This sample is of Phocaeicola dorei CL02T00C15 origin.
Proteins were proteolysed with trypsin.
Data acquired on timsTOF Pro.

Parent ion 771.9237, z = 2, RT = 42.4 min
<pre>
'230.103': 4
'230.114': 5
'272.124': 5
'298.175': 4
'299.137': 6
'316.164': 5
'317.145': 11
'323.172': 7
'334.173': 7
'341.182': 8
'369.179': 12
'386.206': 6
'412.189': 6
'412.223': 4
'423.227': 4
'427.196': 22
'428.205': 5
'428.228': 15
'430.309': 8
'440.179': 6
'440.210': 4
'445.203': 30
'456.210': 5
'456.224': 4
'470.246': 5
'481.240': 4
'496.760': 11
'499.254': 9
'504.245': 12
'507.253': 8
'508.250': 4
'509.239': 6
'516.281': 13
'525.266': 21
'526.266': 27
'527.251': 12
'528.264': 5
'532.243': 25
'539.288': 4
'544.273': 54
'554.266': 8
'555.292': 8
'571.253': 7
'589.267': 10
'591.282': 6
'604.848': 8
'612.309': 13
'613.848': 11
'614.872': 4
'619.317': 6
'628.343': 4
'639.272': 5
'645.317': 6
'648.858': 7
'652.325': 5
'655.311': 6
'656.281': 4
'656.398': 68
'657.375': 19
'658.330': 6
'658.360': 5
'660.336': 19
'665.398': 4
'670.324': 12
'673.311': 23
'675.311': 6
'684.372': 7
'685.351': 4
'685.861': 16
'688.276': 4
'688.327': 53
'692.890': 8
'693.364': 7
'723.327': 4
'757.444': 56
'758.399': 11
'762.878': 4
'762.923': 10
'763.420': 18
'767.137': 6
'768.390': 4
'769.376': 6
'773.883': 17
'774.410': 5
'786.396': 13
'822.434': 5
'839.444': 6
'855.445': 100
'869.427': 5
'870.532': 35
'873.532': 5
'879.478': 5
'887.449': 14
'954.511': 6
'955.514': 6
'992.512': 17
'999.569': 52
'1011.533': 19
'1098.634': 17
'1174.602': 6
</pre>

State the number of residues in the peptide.
Residues: 15.

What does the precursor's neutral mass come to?
1541.833 Da, i.e. (m/z − 1.00728) × 2.

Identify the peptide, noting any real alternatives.
SAASQVELTPEGIIK - 0.99

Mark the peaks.
230.114: b3, 299.137: b4-H2O, 317.145: b4, 386.206: internal ASQV, 427.196: b5-H2O, 430.309: y4, 445.203: b5, 516.281: a6, 526.266: b6-H2O, 527.251: b6-NH3, 544.273: b6, 604.848: y11-H2O++, 613.848: y11++, 645.317: a7, 648.858: y12-NH3++, 655.311: b7-H2O, 656.281: b7-NH3, 656.398: y6, 657.375: y12++, 673.311: b7, 684.372: y13-NH3++, 692.890: y13++, 757.444: y7, 758.399: a8, 762.923: precursor-H2O++, 763.420: precursor-NH3++, 768.390: b8-H2O, 769.376: b8-NH3, 786.396: b8, 869.427: b9-H2O, 870.532: y8, 887.449: b9, 999.569: y9, 1098.634: y10

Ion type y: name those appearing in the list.
y4, y6, y7, y8, y9, y10, y11, y12 and y13.

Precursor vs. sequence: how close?
By calculation the m/z is 771.9223, which means an error of +1.8 ppm.

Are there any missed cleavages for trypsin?
None present.